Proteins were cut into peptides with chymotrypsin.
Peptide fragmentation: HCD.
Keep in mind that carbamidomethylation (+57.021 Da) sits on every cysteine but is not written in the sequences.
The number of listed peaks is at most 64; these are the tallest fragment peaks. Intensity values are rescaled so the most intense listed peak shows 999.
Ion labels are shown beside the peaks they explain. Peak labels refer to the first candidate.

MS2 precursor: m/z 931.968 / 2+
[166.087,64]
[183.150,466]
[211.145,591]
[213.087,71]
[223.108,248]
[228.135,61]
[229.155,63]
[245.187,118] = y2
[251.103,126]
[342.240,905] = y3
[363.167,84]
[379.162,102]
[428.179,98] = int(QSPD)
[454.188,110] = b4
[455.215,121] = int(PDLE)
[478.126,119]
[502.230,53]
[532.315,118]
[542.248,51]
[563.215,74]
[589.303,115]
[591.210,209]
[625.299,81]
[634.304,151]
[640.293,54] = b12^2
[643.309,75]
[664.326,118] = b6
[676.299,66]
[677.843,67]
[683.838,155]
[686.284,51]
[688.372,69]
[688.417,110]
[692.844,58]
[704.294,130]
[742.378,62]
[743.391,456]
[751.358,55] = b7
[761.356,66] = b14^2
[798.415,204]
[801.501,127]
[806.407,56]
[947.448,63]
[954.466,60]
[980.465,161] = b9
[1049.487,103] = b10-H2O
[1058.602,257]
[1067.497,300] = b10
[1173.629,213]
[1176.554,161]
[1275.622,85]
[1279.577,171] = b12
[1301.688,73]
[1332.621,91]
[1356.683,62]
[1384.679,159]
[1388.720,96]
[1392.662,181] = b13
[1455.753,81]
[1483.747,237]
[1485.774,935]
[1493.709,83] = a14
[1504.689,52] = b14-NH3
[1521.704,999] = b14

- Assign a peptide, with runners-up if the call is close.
  GCVHPISTQSPDLEPIL - secure

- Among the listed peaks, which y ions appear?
  y2 and y3.

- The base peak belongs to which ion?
  Identity of m/z 1521.704: b14 - the first 14 residues (GCVHPISTQSPDLE), charge 1+.

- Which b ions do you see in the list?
  b4, b6, b7, b9, b10, b12, b13 and b14.